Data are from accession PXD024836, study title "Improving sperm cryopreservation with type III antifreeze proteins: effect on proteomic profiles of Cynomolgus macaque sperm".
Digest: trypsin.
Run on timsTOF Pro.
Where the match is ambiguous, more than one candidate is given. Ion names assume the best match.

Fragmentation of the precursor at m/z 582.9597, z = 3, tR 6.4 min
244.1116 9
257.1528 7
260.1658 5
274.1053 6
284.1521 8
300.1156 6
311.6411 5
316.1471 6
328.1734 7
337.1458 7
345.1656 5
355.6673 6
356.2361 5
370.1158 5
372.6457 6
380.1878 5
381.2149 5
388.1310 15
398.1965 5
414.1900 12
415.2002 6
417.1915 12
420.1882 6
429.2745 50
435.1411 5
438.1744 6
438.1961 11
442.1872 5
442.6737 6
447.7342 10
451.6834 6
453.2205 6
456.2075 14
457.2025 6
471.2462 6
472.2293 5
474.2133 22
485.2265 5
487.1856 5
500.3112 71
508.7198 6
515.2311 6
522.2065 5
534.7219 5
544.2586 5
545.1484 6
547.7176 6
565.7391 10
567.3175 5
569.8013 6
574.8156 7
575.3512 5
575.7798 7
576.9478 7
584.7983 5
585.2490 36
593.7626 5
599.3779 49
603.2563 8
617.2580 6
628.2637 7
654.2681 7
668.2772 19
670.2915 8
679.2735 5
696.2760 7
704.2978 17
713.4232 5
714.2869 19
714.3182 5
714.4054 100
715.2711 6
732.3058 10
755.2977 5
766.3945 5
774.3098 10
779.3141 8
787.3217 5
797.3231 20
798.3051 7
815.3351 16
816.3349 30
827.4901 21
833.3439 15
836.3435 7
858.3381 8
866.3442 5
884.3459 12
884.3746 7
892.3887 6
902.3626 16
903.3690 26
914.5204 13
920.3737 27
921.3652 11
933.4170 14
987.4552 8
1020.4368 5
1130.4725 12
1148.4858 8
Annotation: 429.2745: y4, 500.3112: y5, 599.3779: y6, 714.4054: y7, 827.4901: y8, 914.5204: y9, 474.2133: b4, 603.2563: b5, 833.3439: b7, 920.3737: b8, 1148.4858: b10, 456.2075: b4-H2O, 585.2490: b5-H2O, 714.2869: b6-H2O, 715.2711: b6-NH3, 815.3351: b7-H2O, 902.3626: b8-H2O, 451.6834: b8-H2O 2+, 508.7198: b9-NH3 2+, 1130.4725: b10-H2O, 565.7391: b10-H2O 2+, 576.9478: parent-H2O 3+, 316.1471: internal-SID, 388.1310: internal-EEE, 417.1915: internal-TSID
Best candidate: ESKEEETSIDVAGKPK, probability 99%
Mods: none | Molecular formula: C73H123N19O30 | Theoretical neutral mass: 1745.8683 Da | Error: -6.3 ppm | Matched intensity: 50% | Bonds covered: 8 of 15 | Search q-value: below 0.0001 | Measured neutral mass: 1745.857 Da | Residues whose order the peaks leave open: E1-E4, E6-T7, G13-K16